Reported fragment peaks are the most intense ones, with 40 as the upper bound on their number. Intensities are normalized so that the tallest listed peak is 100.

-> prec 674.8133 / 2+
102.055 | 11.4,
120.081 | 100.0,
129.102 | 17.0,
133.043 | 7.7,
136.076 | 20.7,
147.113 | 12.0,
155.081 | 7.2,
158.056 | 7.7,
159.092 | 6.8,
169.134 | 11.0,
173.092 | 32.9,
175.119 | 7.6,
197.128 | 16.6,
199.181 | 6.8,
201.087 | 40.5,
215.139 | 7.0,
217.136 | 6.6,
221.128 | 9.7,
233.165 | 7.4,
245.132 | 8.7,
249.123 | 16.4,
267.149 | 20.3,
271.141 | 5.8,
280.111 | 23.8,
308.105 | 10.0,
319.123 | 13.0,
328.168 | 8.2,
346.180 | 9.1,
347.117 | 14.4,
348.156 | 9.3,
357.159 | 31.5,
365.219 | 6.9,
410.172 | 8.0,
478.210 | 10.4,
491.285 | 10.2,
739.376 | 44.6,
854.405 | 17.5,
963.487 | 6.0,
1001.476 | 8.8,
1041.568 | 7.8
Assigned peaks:
y1	147.113
y3	365.219
y6	739.376
y7	854.405
y8	1001.476
b2	201.087
b3	348.156
y1-H2O	129.102
a2	173.092
internal FFD	410.172
Imm-E	102.055
Imm-F	120.081
Imm-Y	136.076
Candidate peptides:
#1 AEFFDPNYFAK (99%)
Modifications: none
Formula: C66H85N13O18
Theoretical neutral mass: 1347.6136 Da
Error: -1.1 ppm
Share of listed intensity explained: 53%
Cleavages seen: 6 of 10
Organism: Nematostella vectensis
Stretches of unproven order: A1-E2, P6-Y8, F9-A10

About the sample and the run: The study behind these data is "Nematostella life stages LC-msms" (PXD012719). Derived from Nematostella vectensis. Protease used: trypsin. Acquisition: HCD on Q Exactive.